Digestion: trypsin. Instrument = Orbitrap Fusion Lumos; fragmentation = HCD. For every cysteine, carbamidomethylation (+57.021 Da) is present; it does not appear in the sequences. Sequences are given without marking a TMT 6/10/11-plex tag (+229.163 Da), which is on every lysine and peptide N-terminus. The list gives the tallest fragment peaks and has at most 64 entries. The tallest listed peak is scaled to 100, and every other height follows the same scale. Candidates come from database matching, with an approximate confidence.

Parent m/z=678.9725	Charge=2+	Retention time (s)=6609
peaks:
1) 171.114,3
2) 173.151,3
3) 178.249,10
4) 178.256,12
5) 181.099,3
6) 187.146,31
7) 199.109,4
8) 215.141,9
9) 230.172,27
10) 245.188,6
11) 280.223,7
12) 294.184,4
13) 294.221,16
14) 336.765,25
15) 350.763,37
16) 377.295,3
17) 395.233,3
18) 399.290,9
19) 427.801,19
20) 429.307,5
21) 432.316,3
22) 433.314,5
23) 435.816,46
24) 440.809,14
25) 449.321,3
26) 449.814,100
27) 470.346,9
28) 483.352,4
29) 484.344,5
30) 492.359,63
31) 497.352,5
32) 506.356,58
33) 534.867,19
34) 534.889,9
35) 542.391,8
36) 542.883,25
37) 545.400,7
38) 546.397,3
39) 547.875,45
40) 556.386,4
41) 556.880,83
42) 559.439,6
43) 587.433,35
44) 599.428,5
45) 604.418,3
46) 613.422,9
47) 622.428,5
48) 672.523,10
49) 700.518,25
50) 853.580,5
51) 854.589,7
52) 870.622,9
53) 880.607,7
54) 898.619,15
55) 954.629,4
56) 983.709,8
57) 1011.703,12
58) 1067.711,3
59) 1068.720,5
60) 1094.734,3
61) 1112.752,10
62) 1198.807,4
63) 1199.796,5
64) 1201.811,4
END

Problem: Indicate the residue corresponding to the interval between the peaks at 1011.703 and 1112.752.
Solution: The gap is 101.049, which matches threonine (T), residue mass 101.048.

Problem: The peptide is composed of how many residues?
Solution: Residue count: 8.

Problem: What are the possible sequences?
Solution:
1) KLPTITLL 0.98

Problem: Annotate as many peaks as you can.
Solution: 245.188: y2 | 587.433: b1 | 700.518: b2 | 898.619: b4 | 449.814: b4^2 | 1011.703: b5 | 506.356: b5^2 | 1112.752: b6 | 556.880: b6^2 | 613.422: b7^2 | 880.607: b4-H2O | 440.809: b4-H2O^2 | 497.352: b5-H2O^2 | 1094.734: b6-H2O | 547.875: b6-H2O^2 | 604.418: b7-H2O^2 | 559.439: a1 | 672.523: a2 | 870.622: a4 | 983.709: a5 | 171.114: internal PT-CO | 181.099: internal PT-H2O | 187.146: internal TI-CO | 199.109: internal PT | 215.141: internal TI | 230.172: cleaved tag